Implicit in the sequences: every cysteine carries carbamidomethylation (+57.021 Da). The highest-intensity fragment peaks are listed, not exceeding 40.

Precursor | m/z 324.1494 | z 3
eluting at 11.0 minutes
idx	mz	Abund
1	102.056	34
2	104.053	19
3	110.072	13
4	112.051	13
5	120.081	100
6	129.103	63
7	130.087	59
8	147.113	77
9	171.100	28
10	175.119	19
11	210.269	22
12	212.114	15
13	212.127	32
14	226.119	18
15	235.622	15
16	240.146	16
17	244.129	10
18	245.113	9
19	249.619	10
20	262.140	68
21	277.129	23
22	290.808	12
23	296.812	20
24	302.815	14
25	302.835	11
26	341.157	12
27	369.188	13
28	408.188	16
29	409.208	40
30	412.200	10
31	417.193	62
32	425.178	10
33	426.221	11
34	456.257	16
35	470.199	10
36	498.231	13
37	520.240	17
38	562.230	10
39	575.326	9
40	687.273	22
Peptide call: M(ox)REEFDK (firm)
Modified residues: oxidation on M1
Molecular formula: C40H63N11O15S
Calculated monoisotopic mass: 969.4226 Da
Error: +3.9 ppm
Backbone bonds with an ion: 4 of 6
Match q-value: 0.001
From protein: Cleavage and polyadenylation specificity factor subunit 5 (Nudt21, Q9CQF3)
Residues: 67-73
Neutral mass: 969.426 Da
Labelled peaks: {"102.056": "immonium E", "104.053": "immonium M", "120.081": "immonium F", "129.103": "y1-H2O", "130.087": "y1-NH3", "147.113": "y1", "240.146": "b2-CH4SO", "244.129": "y2-H2O", "245.113": "y2-NH3", "262.140": "y2", "302.815": "parent-CH4SO+++", "369.188": "b3-CH4SO", "409.208": "y3", "412.200": "y6++", "498.231": "b4-CH4SO", "520.240": "y4-H2O", "562.230": "b4"}

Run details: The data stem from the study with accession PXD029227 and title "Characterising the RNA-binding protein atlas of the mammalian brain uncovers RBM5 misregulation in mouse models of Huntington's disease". The sample was taken from Mus musculus. Sample details: material: brain hemisphere dissociated cells; genotype: wild type (R6/2 littermate); treatment: UV cross-linked (254 nm); extract: oligo(dT) pull-down of RNA-bound peptides; method: Q Exactive HF, C18 nanoLC, DDA. Protease for the digest: trypsin. Fragmentation: HCD.